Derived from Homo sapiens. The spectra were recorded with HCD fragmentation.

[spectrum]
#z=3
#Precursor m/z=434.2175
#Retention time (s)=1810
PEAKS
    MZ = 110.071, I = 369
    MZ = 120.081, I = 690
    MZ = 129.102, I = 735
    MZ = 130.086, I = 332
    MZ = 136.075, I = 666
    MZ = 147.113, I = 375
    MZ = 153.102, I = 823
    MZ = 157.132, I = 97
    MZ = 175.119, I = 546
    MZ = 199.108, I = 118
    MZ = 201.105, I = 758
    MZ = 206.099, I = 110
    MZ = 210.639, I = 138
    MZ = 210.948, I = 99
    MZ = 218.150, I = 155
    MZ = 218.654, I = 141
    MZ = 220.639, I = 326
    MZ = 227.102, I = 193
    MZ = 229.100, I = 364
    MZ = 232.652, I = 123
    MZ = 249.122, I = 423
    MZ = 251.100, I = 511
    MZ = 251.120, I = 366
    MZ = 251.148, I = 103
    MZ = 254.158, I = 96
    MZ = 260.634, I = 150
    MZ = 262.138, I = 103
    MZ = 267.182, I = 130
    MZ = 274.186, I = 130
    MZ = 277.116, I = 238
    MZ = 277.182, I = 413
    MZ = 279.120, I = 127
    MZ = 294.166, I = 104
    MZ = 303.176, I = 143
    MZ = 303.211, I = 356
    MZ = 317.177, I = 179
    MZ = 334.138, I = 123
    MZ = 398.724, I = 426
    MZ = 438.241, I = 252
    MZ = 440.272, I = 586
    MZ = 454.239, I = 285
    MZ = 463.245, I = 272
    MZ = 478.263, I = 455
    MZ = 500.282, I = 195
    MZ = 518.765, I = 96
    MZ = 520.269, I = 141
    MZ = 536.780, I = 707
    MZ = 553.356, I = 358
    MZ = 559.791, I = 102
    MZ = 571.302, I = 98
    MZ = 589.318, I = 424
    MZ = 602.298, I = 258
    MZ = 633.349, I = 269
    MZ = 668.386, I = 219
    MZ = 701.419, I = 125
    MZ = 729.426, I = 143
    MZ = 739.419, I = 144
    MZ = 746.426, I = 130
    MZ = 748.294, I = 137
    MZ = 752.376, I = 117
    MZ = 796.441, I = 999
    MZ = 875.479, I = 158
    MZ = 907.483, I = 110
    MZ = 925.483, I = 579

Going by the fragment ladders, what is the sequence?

Charge 3+ and m/z 434.2175 put the neutral mass of the precursor at 1299.631 Da.

The y ions, taken from the C-terminus, build up from water plus a proton (19.018):
y1 175.119: +156.101 = R
y2 303.211: +128.092 = K
y3 440.272: +137.061 = H
y4 553.356: +113.084 = L/I
y5 668.386: +115.030 = D
y6 739.419: +71.033 = A
y7 796.441: +57.022 = G
y8 925.483: +129.042 = E
Gap from the last y ion to MH+: 375.15 = an unresolved gap

b series, N-terminal residue first, counted from a proton (1.007):
b2 229.100: +228.093 = a gap that may be D + L/I, or E + V, or M + P, or N + N (this step gives no order)
b? 748.294: +519.194 = an unresolved gap

The complement of y 925.483 lies 147.06 from b 229.100: F

Reading, N- to C-terminus: <gap 228.093>FEGADLHKR (unresolved stretches are given as masses). L stands for leucine or isoleucine, which have the same mass.

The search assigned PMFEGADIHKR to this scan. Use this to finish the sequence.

Gap 228.093 -> PM (228.093)
Whole peptide: calculated 1299.639 Da, measured 1299.631.

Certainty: 0.90
Matched peaks: 110.071 = H immonium, 120.081 = F immonium, 175.119 = y1, 201.105 = a2, 220.639 = y3++, 229.100 = b2, 249.122 = internal FE-CO, 251.148 = internal IH, 277.116 = internal FE, 277.182 = y4++, 303.211 = y2, 334.138 = internal FEG, 398.724 = y7++, 440.272 = y3, 454.239 = y8-H2O++, 463.245 = y8++, 536.780 = y9++, 553.356 = y4, 602.298 = y10++, 668.386 = y5, 739.419 = y6, 748.294 = b7, 796.441 = y7, 925.483 = y8